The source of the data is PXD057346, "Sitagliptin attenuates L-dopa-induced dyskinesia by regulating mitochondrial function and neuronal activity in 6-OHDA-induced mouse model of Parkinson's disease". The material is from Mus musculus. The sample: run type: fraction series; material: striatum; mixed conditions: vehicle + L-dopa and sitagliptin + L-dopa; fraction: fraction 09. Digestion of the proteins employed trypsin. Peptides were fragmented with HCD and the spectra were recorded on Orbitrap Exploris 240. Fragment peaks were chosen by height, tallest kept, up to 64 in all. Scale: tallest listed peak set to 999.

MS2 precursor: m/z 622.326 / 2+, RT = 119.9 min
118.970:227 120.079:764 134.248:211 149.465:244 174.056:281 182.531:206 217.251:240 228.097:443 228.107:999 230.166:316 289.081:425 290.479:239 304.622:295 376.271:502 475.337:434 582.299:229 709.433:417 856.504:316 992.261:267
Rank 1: (ac)-MDVFSFVK(tmt) [near certain, 99%]
PTMs: acetylation on the N-terminus and a TMT 6/10/11-plex tag on K8
Backbone bonds with an ion: 6 of 7
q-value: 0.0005
Protein match: FERM and PDZ domain-containing protein 4 (Frmpd4, A2AFR3)
Residues: 1-8
Residues the ladder does not order: S5-F6
Matched peaks:
120.079  immonium F
376.271  y1
475.337  y2
289.081  b2
709.433  y4
230.166  whole tag
856.504  y5
174.056  b1